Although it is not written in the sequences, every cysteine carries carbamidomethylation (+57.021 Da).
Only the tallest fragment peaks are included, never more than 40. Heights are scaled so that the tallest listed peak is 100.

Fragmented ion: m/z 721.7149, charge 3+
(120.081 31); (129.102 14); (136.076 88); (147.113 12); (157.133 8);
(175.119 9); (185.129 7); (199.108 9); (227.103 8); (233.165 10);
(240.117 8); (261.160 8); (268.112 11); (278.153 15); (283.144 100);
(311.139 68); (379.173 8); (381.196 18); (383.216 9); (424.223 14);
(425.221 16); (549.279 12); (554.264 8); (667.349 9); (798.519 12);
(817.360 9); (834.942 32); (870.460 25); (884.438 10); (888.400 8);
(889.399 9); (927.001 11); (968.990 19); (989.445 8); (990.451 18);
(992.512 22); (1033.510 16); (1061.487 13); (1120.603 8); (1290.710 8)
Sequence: YFIAPSGHGLKPLDIEFMK
Conf.: very high
Calculated monoisotopic mass: 2162.1234 Da
Matched intensity: 73%
Bonds covered: 11 of 18
Protein match: Septin-7 (SEPTIN7, Q16181)
Residues: 163-181
Interpreted peaks: y1 147.113; y2 278.153; y3 425.221; y4 554.264; y5 667.349; y8 992.512; y9 1120.603; y11 1290.710; y15++ 834.942; y16++ 870.460; y17++ 927.001; b2 311.139; b3 424.223; y1-H2O 129.102; a2 283.144; int IA-CO 157.133; int IA 185.129; int FI-CO 233.165; int FI 261.160; int PSGH 379.173; int PSGHGL 549.279; immonium F 120.081; immonium Y 136.076

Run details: The origin of the sample is Homo sapiens. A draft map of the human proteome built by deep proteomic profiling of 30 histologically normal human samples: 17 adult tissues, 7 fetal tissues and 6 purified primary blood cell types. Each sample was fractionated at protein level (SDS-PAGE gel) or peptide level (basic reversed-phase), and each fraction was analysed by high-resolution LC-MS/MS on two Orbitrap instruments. The sample: clinical group: histologically normal; time: adult; material: frontal cortex; extract: basic reversed-phase peptide fractionation; method: basic reversed-phase fractionation, LTQ Orbitrap Elite; fraction: 04. The technique used to fragment the peptides was HCD.